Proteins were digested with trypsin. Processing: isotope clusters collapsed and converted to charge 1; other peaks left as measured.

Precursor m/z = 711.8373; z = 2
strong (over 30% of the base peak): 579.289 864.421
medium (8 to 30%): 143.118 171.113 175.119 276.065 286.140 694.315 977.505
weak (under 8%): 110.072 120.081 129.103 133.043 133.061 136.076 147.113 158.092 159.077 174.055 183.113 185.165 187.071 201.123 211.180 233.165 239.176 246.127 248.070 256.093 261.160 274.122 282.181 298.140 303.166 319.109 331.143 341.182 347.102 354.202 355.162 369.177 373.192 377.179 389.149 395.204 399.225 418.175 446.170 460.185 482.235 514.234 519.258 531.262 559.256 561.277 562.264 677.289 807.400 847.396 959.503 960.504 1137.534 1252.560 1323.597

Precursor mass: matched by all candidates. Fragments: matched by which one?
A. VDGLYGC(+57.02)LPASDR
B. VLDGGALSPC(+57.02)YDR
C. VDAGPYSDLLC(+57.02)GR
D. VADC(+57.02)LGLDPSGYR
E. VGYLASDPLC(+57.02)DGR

D (VADC(+57.02)LGLDPSGYR).

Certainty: very high, 99%
Labelled peaks:
ion	m/z
y5	579.289
y8	864.421
b2	171.113
y9	977.505
a2	143.118
internal-DC(+57.02)	276.065
b3	286.140
y6	694.315
y1	175.119
internal-ADC(+57.02)	347.102
internal-C(+57.02)L-CO	246.127
Imm-C(cam)	133.043
y5-NH3	562.264
y11	1252.560
y7	807.400
y10	1137.534
b4	446.170
internal-C(+57.02)L	274.122
Imm-Y	136.076
internal-C(+57.02)LG	331.143
internal-DC(+57.02)-CO	248.070
a5	531.262
internal-DC(+57.02)L	389.149
y5-H2O	561.277
y12	1323.597
a4	418.175
y3	395.204
b5	559.256
y6-NH3	677.289
internal-AD	187.071
internal-ADC(+57.02)L	460.185
internal-LGLD	399.225
y9-H2O	959.503
y1-NH3	158.092
y4	482.235
y8-NH3	847.396
internal-AD-CO	159.077